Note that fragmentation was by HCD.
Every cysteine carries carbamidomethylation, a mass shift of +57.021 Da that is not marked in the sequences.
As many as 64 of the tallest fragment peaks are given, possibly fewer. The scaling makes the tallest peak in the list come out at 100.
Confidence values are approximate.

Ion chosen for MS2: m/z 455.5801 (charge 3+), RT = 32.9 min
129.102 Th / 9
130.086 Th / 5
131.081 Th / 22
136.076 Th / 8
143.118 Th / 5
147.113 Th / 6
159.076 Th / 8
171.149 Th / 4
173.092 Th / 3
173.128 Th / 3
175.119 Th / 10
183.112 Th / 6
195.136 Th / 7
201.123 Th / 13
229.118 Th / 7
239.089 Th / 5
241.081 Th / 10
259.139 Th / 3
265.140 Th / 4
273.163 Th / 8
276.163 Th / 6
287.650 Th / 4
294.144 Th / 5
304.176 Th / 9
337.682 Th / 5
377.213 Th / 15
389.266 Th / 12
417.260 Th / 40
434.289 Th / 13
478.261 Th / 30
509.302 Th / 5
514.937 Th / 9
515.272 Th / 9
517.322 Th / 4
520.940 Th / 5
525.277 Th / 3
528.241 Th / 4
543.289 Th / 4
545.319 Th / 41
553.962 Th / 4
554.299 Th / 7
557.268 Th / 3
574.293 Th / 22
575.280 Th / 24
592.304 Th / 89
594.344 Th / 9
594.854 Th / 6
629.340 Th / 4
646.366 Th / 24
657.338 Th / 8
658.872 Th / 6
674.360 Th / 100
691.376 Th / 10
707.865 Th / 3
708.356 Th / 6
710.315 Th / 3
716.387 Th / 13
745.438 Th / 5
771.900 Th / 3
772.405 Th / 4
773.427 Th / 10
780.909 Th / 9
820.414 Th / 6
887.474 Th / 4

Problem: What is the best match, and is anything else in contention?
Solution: RFIQEVNTTTR
Certainty: almost certain, 99%
Other candidates: none

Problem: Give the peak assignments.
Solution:
mz,ion
175.119,y1
201.123,int EV-CO
229.118,int EV
259.139,y2-NH3
273.163,b4^2
276.163,y2
287.650,y5-H2O^2
304.176,b2
337.682,b5^2
377.213,y3
389.266,a3
417.260,b3
478.261,y4
517.322,a4
545.319,b4
574.293,y5-H2O
575.280,y5-NH3
592.304,y5
646.366,a5
657.338,b5-NH3
674.360,b5
691.376,y6
745.438,a6
773.427,b6
820.414,y7
887.474,b7